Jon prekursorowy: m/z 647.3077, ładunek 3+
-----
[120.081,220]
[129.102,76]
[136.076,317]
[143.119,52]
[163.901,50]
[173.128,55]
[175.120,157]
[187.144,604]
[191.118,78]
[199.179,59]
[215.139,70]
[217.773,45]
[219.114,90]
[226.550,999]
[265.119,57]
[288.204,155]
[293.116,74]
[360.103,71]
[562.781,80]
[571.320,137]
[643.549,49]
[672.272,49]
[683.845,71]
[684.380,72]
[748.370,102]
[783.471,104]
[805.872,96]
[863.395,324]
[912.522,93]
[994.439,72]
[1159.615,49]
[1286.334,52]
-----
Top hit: TIDDEIEITEGMRFDR
Probability correct: 90%
Modified residues: none
Formula: C81H130N22O31S
Calculated mass: 1938.8993 Da
Cleavages seen: 7 of 15
Precursor neutral mass: 1938.901 Da
Annotated peaks:
-----
[120.081,220] (imm. F)
[129.102,76] (n/a)
[136.076,317] (n/a)
[143.119,52] (n/a)
[163.901,50] (n/a)
[173.128,55] (n/a)
[175.120,157] (y1)
[187.144,604] (a2)
[191.118,78] (n/a)
[199.179,59] (n/a)
[215.139,70] (b2)
[217.773,45] (n/a)
[219.114,90] (y3²⁺)
[226.550,999] (n/a)
[265.119,57] (n/a)
[288.204,155] (n/a)
[293.116,74] (n/a)
[360.103,71] (internal-DDE)
[562.781,80] (y9²⁺)
[571.320,137] (n/a)
[643.549,49] (n/a)
[672.272,49] (n/a)
[683.845,71] (y11²⁺)
[684.380,72] (n/a)
[748.370,102] (y12²⁺)
[783.471,104] (n/a)
[805.872,96] (y13²⁺)
[863.395,324] (y14²⁺)
[912.522,93] (n/a)
[994.439,72] (y8-NH3)
[1159.615,49] (n/a)
[1286.334,52] (n/a)
-----

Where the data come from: organism=Fomitopsis pinicola. Digestion enzyme: trypsin. The instrument in this experiment was Orbitrap Exploris 480.